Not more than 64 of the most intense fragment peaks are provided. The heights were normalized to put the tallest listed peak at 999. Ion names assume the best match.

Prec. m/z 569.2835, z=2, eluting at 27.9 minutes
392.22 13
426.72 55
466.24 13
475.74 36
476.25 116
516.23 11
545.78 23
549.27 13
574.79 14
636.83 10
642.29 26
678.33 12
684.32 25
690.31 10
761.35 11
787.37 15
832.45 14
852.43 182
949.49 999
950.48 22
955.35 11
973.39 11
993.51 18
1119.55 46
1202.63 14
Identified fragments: 426.72 (y7(2+)), 466.24 (y8-H2O(2+)), 642.29 (y5), 852.43 (y7), 949.49 (y8)
Possible sequences:
- STPPIC(cam)SFTK	65%
Measured neutral mass: 1136.552 Da

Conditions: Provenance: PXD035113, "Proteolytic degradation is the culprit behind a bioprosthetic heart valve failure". Species of origin: Homo sapiens. Protease used: trypsin. The peptides were measured on maXis.